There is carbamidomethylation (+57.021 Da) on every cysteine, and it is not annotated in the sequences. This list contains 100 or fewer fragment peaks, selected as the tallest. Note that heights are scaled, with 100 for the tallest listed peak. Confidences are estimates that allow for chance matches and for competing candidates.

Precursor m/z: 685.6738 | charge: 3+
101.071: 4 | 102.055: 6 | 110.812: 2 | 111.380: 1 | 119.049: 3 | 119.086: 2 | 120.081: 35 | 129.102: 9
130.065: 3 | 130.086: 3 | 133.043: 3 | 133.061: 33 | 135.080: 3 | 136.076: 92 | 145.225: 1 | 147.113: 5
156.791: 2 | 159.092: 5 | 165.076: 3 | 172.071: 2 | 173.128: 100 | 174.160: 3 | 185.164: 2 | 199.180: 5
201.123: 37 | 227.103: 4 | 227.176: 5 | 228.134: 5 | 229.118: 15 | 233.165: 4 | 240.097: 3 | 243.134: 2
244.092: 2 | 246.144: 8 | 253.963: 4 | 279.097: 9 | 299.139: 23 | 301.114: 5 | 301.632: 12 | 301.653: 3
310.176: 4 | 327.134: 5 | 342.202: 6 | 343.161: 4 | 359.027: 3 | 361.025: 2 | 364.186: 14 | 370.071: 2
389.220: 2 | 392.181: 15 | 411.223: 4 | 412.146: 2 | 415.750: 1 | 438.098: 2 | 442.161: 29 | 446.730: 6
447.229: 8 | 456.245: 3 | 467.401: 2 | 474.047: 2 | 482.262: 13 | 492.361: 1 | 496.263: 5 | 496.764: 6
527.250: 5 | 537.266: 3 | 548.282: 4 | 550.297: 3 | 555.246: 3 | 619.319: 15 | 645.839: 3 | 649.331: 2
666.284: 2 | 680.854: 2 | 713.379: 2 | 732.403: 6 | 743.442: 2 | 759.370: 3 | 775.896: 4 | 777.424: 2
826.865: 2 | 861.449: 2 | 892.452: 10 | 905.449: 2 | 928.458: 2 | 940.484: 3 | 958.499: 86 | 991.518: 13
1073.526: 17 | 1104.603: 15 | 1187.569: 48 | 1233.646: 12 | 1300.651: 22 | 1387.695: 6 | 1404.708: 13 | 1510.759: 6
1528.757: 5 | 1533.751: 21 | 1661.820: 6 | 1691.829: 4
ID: SLYYDLLNDPELHATYK 0.99
Modified residues: none
Theoretical neutral mass: 2053.9997 Da
Error: -0.0 ppm
Explained intensity: 68%
Bonds covered: 14 of 16
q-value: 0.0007
Order not fixed by the main ion series: S1-L2, D5-L6
Interpreted peaks:
y1	147.113
y2	310.176
y3	411.223
y4	482.262
y5	619.319
y6	732.403
y7	861.449
y8	958.499
y9	1073.526
y9(2+)	537.266
y10	1187.569
y11	1300.651
y13	1528.757
y14	1691.829
b2	201.123
b3	364.186
b4	527.250
y1-H2O	129.102
y1-NH3	130.086
y5-NH3(2+)	301.653
y8-H2O	940.484
y13-H2O	1510.759
a2	173.128
internal LL-CO	199.180
internal PE	227.103
internal LL	227.176
internal LN	228.134
internal DL	229.118
internal EL	243.134
internal YD	279.097
internal YY-CO	299.139
internal YY	327.134
internal DLL	342.202
internal LND	343.161
internal YDL	392.181
internal YYD	442.161
internal DLLN	456.245
internal PELHA	548.282
internal LYYD	555.246
internal PELHAT	649.331
imm(E)	102.055
imm(Y)	136.076

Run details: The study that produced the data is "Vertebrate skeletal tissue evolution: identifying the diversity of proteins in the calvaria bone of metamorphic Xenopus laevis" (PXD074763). Sampled organism(s): Xenopus laevis. Sample conditions: material: calvaria bone (frontoparietal); time: stage NF60 (metamorphic tadpole). enzyme=trypsin. Instrument = Q Exactive HF-X. These are deconvoluted peaks, so an ion of higher charge, the precursor included, can appear at its 1+ m/z.